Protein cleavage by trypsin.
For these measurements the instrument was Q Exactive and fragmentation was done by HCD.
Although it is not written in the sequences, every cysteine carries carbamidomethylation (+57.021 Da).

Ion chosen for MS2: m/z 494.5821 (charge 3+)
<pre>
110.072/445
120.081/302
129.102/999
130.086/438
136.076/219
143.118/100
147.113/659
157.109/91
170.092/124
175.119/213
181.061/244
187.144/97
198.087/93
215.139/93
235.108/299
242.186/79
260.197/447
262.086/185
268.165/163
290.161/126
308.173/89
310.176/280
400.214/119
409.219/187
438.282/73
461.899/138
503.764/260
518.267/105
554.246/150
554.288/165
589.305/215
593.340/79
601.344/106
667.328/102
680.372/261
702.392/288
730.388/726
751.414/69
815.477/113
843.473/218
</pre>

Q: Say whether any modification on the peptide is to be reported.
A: Yes - oxidation on M2.

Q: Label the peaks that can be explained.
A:
y1-H2O	129.102
y1	147.113
y1-NH3	130.086
y2	310.176
y8++	503.764
Imm-Y	136.076
b2	262.086
y9++	554.288
y4	554.246
y5	667.328
b2-CH4SO	198.087
b7-CH4SO	751.414

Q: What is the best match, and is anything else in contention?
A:
- NM(+15.99)LTPNKIDEYK - 99%
Looks chimeric with: ATILATGGAGR (2+, m/z 494.28): y1 175.119, y6 518.267, y7 589.305, y8 702.392, y9 815.477